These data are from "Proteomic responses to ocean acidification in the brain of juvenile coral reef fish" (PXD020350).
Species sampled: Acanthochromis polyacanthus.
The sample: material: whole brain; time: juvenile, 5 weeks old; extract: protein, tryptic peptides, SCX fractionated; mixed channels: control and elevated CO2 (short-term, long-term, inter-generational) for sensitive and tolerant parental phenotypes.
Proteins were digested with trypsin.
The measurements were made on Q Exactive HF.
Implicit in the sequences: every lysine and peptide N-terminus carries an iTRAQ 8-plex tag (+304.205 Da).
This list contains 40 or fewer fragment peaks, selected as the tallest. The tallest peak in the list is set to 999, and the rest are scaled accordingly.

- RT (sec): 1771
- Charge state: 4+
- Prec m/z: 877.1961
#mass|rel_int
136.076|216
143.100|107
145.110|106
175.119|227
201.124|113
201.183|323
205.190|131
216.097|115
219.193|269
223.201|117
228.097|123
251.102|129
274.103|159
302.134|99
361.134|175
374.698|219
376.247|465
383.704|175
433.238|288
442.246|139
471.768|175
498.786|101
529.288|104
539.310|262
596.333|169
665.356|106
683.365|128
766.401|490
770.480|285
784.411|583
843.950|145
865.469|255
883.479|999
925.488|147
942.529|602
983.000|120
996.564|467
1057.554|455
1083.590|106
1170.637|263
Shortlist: {"AYGSTVLSSADSVDYSQTSILNGDYKR": "90%"}
PTMs: only the fixed ones
Chemical formula: C138[13C]14H241N39[15N]2O53
Precursor error: -8.0 ppm
Matched intensity: 68%
Bonds covered: 12 of 26
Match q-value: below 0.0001
Protein's organism: Acanthochromis polyacanthus
Order not fixed by the main ion series: A10-N22, G23-D24, Y25-K26
Fragment annotation:
| m/z | ion |
|---|---|
| 175.119 | y1 |
| 770.480 | y3 |
| 942.529 | y5 |
| 471.768 | y5(2+) |
| 376.247 | b1 |
| 539.310 | b2 |
| 596.333 | b3 |
| 683.365 | b4 |
| 784.411 | b5 |
| 883.479 | b6 |
| 996.564 | b7 |
| 1083.590 | b8 |
| 1170.637 | b9 |
| 665.356 | b4-H2O |
| 766.401 | b5-H2O |
| 865.469 | b6-H2O |
| 201.124 | internal TV |
| 216.097 | internal SQ |
| 251.102 | internal YS |
| 274.103 | internal SAD |
| 302.134 | internal DSV |
| 361.134 | internal SSAD |
| 136.076 | imm(Y) |